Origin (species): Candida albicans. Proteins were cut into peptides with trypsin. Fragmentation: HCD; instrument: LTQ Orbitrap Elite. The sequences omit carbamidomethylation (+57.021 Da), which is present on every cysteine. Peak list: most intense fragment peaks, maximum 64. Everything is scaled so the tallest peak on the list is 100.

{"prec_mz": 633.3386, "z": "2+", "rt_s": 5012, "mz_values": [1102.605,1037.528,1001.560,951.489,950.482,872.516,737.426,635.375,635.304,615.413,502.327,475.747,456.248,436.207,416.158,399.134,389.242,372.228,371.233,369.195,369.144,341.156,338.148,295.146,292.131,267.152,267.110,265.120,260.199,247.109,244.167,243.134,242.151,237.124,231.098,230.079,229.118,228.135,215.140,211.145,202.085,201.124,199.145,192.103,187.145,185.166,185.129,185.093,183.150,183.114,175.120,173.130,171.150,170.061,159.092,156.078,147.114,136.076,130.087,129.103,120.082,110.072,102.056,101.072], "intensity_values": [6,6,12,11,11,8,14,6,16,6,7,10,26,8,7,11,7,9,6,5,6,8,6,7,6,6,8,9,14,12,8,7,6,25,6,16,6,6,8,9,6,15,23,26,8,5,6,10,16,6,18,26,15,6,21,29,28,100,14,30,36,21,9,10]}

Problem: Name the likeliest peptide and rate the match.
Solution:
1. YTEEQLLELK (99%)

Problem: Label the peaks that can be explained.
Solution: immonium Y (136.076); y1-H2O (129.103); y1 (147.114); a2 (237.124); y1-NH3 (130.087); y2 (260.199); b2-H2O (247.109); y8 (1001.560); immonium Q (101.072); immonium E (102.056); b2 (265.120); y7 (872.516); y3 (389.242); y4 (502.327); y9 (1102.605); y3-H2O (371.233); y5 (615.413)

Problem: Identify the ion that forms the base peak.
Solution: You are looking at immonium Y at m/z 136.076, which corresponds to the immonium ion of tyrosine.

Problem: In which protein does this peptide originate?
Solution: Cap-associated protein CAF20 (CAF20, Q5AQ12), residues 4 to 13.